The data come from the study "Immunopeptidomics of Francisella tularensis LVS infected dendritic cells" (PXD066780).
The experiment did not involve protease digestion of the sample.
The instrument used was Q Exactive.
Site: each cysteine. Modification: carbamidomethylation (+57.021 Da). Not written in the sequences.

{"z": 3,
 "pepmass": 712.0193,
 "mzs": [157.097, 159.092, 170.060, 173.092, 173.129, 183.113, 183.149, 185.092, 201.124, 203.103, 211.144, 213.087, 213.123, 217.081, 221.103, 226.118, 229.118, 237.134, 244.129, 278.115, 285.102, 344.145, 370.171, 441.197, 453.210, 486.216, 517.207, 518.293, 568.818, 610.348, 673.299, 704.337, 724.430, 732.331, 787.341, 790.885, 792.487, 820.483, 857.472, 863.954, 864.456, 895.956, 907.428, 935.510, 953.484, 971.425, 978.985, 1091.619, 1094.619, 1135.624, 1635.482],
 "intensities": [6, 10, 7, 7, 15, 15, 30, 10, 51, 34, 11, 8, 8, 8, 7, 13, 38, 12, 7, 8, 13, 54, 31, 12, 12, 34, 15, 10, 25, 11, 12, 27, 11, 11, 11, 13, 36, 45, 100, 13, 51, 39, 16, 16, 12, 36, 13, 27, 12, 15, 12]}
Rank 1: LDDPIWRGPLPSNGVM(+15.99)HVD, high, 99%
PTMs: oxidation on M16
Formula: C94H144N26O29S
Calculated mass: 2133.0313 Da
Mass error: +2.2 ppm
Intensity explained: 40%
Cleavages seen: 10 of 18
Source protein: Cytoplasmic FMR1-interacting protein 1 (Cyfip1, Q7TMB8)
Position in protein: 1104-1122
Observed mass: 2133.036 Da
Residues the ladder does not order: L1-D2, W6-G8, P9-L10, P11-S12, G14-V15, H17-D19
Identified fragments: 344.145 b3+; 201.124 a2+; 895.956 y16++; 229.118 b2+; 971.425 y9+; 486.216 y9++; 370.171 y3+; 907.428 y9-CH4SO+; 517.207 y4+; 863.954 y16-CH4SO++; 790.885 y14++; 453.210 y4-CH4SO+; 953.484 b8+; 441.197 b4+; 673.299 y6+; 787.341 y7+; 610.348 int(PIWRG); 159.092 imm W